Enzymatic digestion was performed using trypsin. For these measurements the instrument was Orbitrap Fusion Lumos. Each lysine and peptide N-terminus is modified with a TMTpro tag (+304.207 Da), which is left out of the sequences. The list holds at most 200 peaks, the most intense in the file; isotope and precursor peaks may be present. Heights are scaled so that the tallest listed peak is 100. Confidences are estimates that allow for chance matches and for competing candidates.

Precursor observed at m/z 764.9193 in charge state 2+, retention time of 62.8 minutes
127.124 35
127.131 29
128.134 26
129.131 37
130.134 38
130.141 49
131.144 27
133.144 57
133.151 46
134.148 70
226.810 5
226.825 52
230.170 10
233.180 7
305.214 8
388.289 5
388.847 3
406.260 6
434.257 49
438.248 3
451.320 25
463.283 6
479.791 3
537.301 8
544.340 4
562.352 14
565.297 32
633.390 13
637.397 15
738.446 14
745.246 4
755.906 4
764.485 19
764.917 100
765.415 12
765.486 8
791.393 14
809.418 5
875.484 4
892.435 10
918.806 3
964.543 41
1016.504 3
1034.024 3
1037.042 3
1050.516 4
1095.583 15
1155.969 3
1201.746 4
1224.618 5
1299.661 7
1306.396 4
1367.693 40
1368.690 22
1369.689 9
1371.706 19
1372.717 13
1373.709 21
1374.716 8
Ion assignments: {"451.32": "y1 +K", "637.40": "y2 +W", "738.45": "y3 +T", "964.54": "y5 +PE", "1095.58": "y6 +M", "434.26": "b1 +E", "565.30": "b2 +M", "791.39": "b4 +PE", "892.44": "b5 +T", "406.26": "a1", "537.30": "a2", "764.92": "precursor^2", "305.21": "cleaved tag", "127.12": "reporter", "127.13": "reporter", "128.13": "reporter", "129.13": "reporter", "130.13": "reporter", "130.14": "reporter", "131.14": "reporter", "133.14": "reporter", "133.15": "reporter", "134.15": "reporter", "765.42": "precursor^2 13C"}
Peptide call: EMPETWK
Assignment confidence: probable
Lower-ranked matches: none close
PTMs: only the fixed ones | Formula: C57[13C]14H111N11[15N]4O19S | Mass error: -0.8 ppm | Intensity explained: 69% | Bonds covered: 5 of 6 | Measured neutral mass: 1527.824 Da | Termini: one end was not made by the enzyme